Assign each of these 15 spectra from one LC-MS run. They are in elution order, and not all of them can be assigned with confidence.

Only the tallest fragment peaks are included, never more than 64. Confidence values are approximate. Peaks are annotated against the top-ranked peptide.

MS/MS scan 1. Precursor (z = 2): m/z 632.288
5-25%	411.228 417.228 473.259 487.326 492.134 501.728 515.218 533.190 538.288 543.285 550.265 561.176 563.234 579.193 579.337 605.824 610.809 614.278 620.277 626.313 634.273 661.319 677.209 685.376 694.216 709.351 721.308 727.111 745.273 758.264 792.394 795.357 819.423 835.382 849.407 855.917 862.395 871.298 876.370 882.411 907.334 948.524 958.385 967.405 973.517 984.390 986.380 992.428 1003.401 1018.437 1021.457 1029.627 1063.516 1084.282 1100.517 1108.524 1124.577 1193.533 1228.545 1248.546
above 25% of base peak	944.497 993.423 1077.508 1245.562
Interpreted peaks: nothing assigned
Best match: no peptide assigned

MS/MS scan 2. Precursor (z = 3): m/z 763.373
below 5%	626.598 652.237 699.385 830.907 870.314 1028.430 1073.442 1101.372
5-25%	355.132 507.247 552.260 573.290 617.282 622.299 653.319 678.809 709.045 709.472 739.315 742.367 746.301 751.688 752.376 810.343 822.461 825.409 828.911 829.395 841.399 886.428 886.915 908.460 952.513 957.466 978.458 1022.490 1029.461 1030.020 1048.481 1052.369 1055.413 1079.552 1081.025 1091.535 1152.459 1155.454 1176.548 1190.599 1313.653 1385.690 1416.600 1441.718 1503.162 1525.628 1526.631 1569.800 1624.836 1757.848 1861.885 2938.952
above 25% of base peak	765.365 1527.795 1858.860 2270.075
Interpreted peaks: 822.461 -> y7, 1079.552 -> y9, 1313.653 -> y11, 1441.718 -> y12, 1569.800 -> y13, 828.911 -> y14++, 886.428 -> y15++, 1858.860 -> y16, 653.319 -> y17+++, 1030.020 -> y18++, 1029.461 -> b10-NH3
Best match: QTTVSN(deam)SQQAYQEAFEISKK
Posterior probability: 70%
Alternative assignments: QTTVSNSQ(deam)QAYQEAFEISKK (prob. 10%); other (prob. 20%)
Too few site-determining ions to place the modification firmly.

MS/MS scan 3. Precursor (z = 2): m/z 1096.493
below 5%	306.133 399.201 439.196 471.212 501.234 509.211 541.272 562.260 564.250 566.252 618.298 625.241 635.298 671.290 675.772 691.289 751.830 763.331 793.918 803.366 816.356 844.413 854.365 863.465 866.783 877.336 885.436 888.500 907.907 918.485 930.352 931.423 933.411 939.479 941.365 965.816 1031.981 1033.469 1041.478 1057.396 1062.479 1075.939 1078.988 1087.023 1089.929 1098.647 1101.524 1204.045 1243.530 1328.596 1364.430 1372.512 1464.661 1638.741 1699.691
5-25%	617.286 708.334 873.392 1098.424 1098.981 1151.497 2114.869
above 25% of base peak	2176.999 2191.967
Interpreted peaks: 617.286 -> y5, 873.392 -> y8, 439.196 -> b3, 671.290 -> y6-NH3, 708.334 -> b6-H2O, 2191.967 -> precursor
Best match: FYQTSVE(me)STDFANAPEESR
Posterior probability: 20%
Alternative assignments: FYQTSVESTD(me)FANAPEESR (prob. 20%); other (prob. 60%)
Too few site-determining ions to place the modification firmly.

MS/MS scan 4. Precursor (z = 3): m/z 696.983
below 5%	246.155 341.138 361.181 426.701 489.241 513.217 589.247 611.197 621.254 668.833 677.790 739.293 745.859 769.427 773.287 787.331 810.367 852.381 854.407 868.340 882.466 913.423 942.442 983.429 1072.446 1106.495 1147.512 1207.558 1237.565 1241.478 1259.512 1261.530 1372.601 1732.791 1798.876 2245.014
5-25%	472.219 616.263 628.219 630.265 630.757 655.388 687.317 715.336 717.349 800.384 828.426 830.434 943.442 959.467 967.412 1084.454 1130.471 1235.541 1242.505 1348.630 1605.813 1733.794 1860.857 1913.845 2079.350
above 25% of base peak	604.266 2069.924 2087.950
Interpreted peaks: 246.155 -> y2, 361.181 -> y3, 489.241 -> y4, 604.266 -> y5, 717.349 -> y6, 830.434 -> y7, 983.429 -> y8, 1261.530 -> y10, 1732.791 -> y15, 472.219 -> b4, 616.263 -> b6, 715.336 -> b7, 828.426 -> b8, 943.442 -> b9, 1106.495 -> b10, 1259.512 -> b11, 630.265 -> b11++, 1372.601 -> b12, 1241.478 -> b11-H2O, 1242.505 -> b11-NH3, 621.254 -> b11-H2O++, 677.790 -> b12-H2O++, 1733.794 -> y15 isotope
Best match: RAEDGSVIDYELIDQDAR and an aluminium ion in place of three protons (+23.958 Da), position not fixed by the fragments
Posterior probability: 90%
Source protein: Annexin A2 (ANXA2, P07355)
Residues: 179-196

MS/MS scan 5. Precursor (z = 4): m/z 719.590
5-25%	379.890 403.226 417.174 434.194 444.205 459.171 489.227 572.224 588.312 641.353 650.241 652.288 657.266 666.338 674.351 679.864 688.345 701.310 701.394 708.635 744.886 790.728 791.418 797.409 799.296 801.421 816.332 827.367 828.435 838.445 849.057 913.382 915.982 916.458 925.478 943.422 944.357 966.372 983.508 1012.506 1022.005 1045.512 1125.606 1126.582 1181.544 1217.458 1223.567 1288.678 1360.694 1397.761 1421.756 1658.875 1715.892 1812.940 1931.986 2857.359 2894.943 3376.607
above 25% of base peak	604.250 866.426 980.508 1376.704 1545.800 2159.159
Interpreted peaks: 403.226 -> y3, 588.312 -> y5, 701.394 -> y6, 838.445 -> y7, 925.478 -> y8, 1012.506 -> y9, 1125.606 -> y10, 1288.678 -> y11, 688.345 -> y12++, 744.886 -> y13++, 1545.800 -> y14, 1658.875 -> y15, 1715.892 -> y16, 915.982 -> y17++, 1931.986 -> y18, 489.227 -> b3, 604.250 -> b4, 701.310 -> b5, 816.332 -> b6, 1217.458 -> b10, 1812.940 -> y17-H2O, 1022.005 -> y19-NH3++, 799.296 -> b6-NH3, 572.224 -> b9-NH3++, 657.266 -> b11-NH3++
Best match: NW(diox)RDPDQTDGLGLSYLSSHIANVER
Posterior probability: 85%
Alternative assignments: other (prob. 15%)
Backbone bonds with an ion: 19 of 24
Source protein: Gelsolin (GSN, P06396)
Residues: 395-419

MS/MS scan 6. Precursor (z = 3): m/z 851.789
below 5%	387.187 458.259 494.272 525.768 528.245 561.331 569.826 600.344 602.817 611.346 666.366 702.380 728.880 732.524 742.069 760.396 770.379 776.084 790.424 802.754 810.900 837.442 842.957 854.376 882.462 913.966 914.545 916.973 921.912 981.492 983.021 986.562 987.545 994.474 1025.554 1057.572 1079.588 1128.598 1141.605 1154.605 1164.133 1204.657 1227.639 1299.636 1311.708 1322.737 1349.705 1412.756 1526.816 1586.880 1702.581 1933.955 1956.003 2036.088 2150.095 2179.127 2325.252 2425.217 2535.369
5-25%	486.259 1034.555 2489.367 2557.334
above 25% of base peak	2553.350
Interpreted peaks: nothing assigned
Best match: no confident match

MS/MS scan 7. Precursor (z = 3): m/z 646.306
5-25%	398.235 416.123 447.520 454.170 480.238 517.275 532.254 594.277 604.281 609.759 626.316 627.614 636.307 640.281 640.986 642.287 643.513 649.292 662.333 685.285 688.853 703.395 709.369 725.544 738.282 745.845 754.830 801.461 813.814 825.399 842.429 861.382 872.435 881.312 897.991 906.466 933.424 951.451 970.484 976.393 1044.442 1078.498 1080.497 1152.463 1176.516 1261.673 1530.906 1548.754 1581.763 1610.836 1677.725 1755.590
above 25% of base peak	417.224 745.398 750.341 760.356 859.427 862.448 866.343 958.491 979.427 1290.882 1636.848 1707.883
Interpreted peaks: 417.224 -> y3, 532.254 -> y4, 760.356 -> y6, 859.427 -> y7, 958.491 -> y8, 866.343 -> b7, 979.427 -> b8, 1078.498 -> b9
Best match: LQQELDDLVVDLDNQR with an aluminium ion in place of three protons (+23.958 Da) (unlocalised)
Posterior probability: 40%
Alternative assignments: other (prob. 60%)

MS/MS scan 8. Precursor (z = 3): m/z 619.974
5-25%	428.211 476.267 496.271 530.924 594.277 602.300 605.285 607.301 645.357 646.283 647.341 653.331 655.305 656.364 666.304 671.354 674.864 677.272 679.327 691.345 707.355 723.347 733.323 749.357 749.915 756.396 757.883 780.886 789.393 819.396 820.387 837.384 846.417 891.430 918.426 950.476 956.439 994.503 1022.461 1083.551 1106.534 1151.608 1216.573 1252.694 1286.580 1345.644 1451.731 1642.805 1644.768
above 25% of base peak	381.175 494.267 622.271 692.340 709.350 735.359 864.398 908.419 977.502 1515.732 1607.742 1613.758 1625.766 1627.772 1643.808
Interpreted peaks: 381.175 -> y3, 494.267 -> y4, 709.350 -> y6, 1216.573 -> y10, 1345.644 -> y11, 1515.732 -> y13, 1643.808 -> y14, 908.419 -> b8, 605.285 -> y5-NH3, 645.357 -> y6-CH4SO, 691.345 -> y6-H2O, 692.340 -> y6-NH3, 819.396 -> y7-H2O, 820.387 -> y7-NH3, 1451.731 -> y13-CH4SO, 749.357 -> y13-H2O++, 1625.766 -> y14-H2O, 496.271 -> b5-NH3, 428.211 -> internal QGLE
Best match: TLQGLEIELQSQLSM(ox)K + an aluminium ion in place of three protons (+23.958 Da) (site open)
Posterior probability: 45%
Alternative assignments: TIQGLEIELQSQLSM(ox)K + an aluminium ion in place of three protons (+23.958 Da) (site open) (prob. 45%)
Leucine and isoleucine cannot be told apart here.

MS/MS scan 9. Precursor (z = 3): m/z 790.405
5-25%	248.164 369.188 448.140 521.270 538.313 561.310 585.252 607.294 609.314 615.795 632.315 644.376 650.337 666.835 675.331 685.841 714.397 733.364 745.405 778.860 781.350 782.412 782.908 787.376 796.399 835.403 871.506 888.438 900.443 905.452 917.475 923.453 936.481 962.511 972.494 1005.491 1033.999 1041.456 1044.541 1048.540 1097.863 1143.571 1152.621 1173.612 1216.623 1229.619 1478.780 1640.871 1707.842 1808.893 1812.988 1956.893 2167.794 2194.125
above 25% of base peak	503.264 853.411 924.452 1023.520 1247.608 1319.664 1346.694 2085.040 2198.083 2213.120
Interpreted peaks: 248.164 -> y2, 521.270 -> y4, 796.399 -> y6, 853.411 -> y7, 924.452 -> y8, 1023.520 -> y9, 1808.893 -> y16, 2085.040 -> y18, 2213.120 -> y19, 561.310 -> b5, 917.475 -> b8, 1247.608 -> b11, 1346.694 -> b12, 503.264 -> y4-H2O, 632.315 -> y5-NH3, 835.403 -> y7-H2O, 787.376 -> b7-NH3, 900.443 -> b8-NH3, 1143.571 -> b10-NH3, 1229.619 -> b11-H2O, 615.795 -> b11-NH3++
Best match: GVQYLNEIKDSVVAGFQW(ox)ATK
Posterior probability: 70%
Alternative assignments: other (prob. 30%)

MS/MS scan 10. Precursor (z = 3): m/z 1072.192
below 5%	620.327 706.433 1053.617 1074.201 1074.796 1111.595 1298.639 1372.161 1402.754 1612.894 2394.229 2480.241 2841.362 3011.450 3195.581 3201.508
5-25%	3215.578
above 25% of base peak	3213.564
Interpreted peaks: 1298.639 -> y24++, 1372.161 -> y25++
Best match: TTGIVM(ox)DS(fo)GDGFTHTVPIYEGNALPHATLR
Posterior probability: 10%
Alternative assignments: TTGIVM(ox)DSGDGFTHTVPIYEGNALPHAT(fo)LR (prob. 10%); TTGIVM(ox)DSGDGFT(fo)HTVPIYEGNALPHATLR (prob. 10%); TTGIVM(ox)DSGDGFTHT(fo)VPIYEGNALPHATLR (prob. 10%); other (prob. 60%)
Too few site-determining ions to place the modification firmly.

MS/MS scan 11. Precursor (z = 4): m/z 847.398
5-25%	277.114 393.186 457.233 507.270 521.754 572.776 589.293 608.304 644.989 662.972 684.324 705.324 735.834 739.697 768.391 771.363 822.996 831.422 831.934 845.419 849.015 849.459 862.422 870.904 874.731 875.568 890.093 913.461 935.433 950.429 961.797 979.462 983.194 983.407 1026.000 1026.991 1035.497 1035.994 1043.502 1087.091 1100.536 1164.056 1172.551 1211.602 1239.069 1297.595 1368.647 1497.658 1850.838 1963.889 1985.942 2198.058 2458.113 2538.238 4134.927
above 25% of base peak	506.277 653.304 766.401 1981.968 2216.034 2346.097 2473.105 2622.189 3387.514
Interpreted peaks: 653.304 -> y5, 766.401 -> y6, 913.461 -> y7, 457.233 -> y7++, 521.754 -> y8++, 1497.658 -> b13, 870.904 -> b15++, 1981.968 -> b17, 2216.034 -> b19, 705.324 -> b12-NH3++, 1850.838 -> b16-H2O, 1026.000 -> b18-H2O++, 2198.058 -> b19-H2O, 1164.056 -> b20-H2O++
Best match: VIEHIM(ox)EDLDTNADKQLSFEEFIMLM(diox)AR
Posterior probability: 25%
Alternative assignments: VIEHIM(ox)EDLDTNADKQLSFEEFIM(diox)LMAR (prob. 15%); other (prob. 60%)
Too few site-determining ions to place the modification firmly.

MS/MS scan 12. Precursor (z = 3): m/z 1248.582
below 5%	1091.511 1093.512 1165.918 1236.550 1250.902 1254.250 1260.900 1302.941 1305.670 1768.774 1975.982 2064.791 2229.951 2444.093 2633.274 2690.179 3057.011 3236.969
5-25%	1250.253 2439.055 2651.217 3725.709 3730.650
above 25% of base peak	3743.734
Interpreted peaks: 1093.512 -> y9, 2439.055 -> y21, 1305.670 -> b12, 2651.217 -> b24, 2633.274 -> b24-H2O, 3743.734 -> precursor
Best match: KIGYNPDTVAFVPISGW(diox)NGDNMLEPSANM(ox)PWFK
Posterior probability: 15%
Alternative assignments: KIGYNPDTVAFVPISGWNGDNM(diox)LEPSANM(ox)PWFK (prob. 10%); KIGYNPDTVAFVPISGW(diox)NGDNMLEPSANMPW(ox)FK (prob. 5%); other (prob. 70%)
Too few site-determining ions to place the modification firmly.

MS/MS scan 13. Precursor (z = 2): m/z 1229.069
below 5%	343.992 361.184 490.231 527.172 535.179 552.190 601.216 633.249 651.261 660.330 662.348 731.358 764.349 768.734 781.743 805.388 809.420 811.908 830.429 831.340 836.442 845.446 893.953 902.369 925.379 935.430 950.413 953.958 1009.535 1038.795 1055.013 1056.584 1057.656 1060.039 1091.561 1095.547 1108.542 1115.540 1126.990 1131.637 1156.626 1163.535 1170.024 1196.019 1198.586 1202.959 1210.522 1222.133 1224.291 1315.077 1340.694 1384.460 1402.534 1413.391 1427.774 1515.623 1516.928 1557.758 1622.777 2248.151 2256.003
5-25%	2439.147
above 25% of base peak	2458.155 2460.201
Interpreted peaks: 361.184 -> y3, 490.231 -> y4, 660.330 -> y6, 731.358 -> y7, 830.429 -> y8, 1622.777 -> y15, 552.190 -> b5, 651.261 -> b6, 764.349 -> b7, 950.413 -> b9, 1170.024 -> y22-NH3++, 633.249 -> b6-H2O
Best match: TASEM(diox)VLADDNFSTIVAAVEEGR
Posterior probability: 40%
Alternative assignments: other (prob. 60%)

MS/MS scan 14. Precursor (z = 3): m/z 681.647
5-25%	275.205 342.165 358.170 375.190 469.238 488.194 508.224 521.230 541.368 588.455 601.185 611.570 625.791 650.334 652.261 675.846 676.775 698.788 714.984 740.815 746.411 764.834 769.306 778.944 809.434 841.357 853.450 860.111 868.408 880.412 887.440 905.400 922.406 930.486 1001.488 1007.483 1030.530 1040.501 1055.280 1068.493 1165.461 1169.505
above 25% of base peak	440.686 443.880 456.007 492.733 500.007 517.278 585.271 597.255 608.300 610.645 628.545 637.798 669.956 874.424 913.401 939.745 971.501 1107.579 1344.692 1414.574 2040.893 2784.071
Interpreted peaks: nothing assigned
Best match: no peptide assigned

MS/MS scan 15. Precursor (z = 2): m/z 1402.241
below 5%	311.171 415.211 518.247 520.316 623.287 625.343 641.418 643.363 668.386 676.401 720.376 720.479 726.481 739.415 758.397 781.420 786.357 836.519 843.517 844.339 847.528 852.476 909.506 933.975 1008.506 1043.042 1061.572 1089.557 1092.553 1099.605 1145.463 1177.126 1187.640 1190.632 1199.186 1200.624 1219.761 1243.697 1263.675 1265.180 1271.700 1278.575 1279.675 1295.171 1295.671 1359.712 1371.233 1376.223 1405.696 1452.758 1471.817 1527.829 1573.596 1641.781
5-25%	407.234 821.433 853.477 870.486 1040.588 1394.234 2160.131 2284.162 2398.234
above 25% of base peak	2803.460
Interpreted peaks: 407.234 -> y3, 520.316 -> y4, 720.376 -> y6, 821.433 -> y7, 1295.171 -> y25++, 643.363 -> b6, 870.486 -> b8, 1040.588 -> b10, 2284.162 -> b23, 625.343 -> b6-H2O, 852.476 -> b8-H2O, 853.477 -> b8-NH3, 909.506 -> b9-H2O, 1452.758 -> b15-NH3, 2803.460 -> precursor, 1295.671 -> y25++ isotope
Best match: TITDVINIGIGGSDLGPLM(ox)VTEALKPY
Posterior probability: 75%
Alternative assignments: TITDVINIGIGGSDLGP(ox)LMVTEALKPY (prob. 15%)
Too few site-determining ions to place the modification firmly.
Source protein: Glucose-6-phosphate isomerase (GPI, P06744)
Residues: 148-174

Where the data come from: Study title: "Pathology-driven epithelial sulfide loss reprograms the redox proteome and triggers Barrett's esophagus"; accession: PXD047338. Sample source (organism): Homo sapiens. Enzyme: trypsin. Instrument of acquisition: timsTOF Pro 2.